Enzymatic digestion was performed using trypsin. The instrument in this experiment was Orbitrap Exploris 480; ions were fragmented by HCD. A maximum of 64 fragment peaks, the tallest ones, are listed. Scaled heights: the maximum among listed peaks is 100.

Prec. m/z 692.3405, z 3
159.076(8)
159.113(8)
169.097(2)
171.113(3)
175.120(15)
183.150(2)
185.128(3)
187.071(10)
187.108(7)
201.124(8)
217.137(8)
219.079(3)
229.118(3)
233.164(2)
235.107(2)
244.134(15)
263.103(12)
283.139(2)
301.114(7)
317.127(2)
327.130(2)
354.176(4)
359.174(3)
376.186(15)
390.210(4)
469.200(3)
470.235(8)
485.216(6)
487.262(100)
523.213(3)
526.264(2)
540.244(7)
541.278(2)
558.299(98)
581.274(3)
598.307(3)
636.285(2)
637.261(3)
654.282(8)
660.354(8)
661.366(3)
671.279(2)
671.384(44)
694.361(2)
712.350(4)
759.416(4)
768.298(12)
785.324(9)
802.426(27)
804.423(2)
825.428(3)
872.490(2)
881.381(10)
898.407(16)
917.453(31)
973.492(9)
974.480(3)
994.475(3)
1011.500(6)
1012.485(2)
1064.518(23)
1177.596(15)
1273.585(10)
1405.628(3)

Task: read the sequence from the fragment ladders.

The precursor is at m/z 692.3405, its charge is 3+, and its neutral mass is 2074.000 Da.

The y ions, taken from the C-terminus, build up from water plus a proton (19.018):
y1 175.120: +156.102 = R
y3 390.210: +215.090 = possibly N + T, or Q + S
y4 487.262: +97.052 = P
y5 558.299: +71.037 = A
y6 671.384: +113.085 = L/I
y7 802.426: +131.042 = M
y8 917.453: +115.027 = D
y9 1064.518: +147.065 = F
y10 1177.596: +113.078 = L/I
From the final y ion to the full peptide (MH+): 897.41 = a stretch of undetermined residues

The b ladder begins at 1.007 (a proton) and is read from the N-terminus:
b 187.071: +186.064 = possibly W, or A + D, or E + G
b 301.114: +114.043 = N
b 469.200: +168.086 = possibly A + P
b 540.244: +71.044 = A
b 654.282: +114.038 = N
b 785.324: +131.042 = M
b 898.407: +113.083 = L/I
b 1011.500: +113.093 = L/I
b 1273.585: +262.085 = possibly D + F, or M + M

From these steps alone: [186.064]N[168.086]ANMLLFDMLAP[215.090]R. Read L as L or I.

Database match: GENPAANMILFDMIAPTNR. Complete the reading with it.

GE accounts for the 186.064 gap (calc. 186.064).
PA accounts for the 168.086 gap (calc. 168.090).
TN accounts for the 215.090 gap (calc. 215.091).
Its calculated mass is 2073.998 Da, and the precursor gives 2074.000.

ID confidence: 0.99
Peak identities:
a2+	159.076
internal PA	169.097
y1+	175.120
internal IA	185.128
b2+	187.071
internal FD-CO	235.107
y4++	244.134
internal FD	263.103
internal NPA	283.139
b3+	301.114
internal ANM	317.127
internal NPAA	354.176
internal NMI	359.174
internal LFD	376.186
y3+	390.210
b5+	469.200
y4-NH3+	470.235
internal PAANM	485.216
y4+	487.262
b6-NH3+	523.213
b6+	540.244
y5-NH3+	541.278
y5+	558.299
b7-NH3+	637.261
b7+	654.282
y6+	671.384
b8-NH3+	768.298
b8+	785.324
y7+	802.426
b9-NH3+	881.381
b9+	898.407
y8+	917.453
b10-NH3+	994.475
b10+	1011.500
y9+	1064.518
y10+	1177.596
b12+	1273.585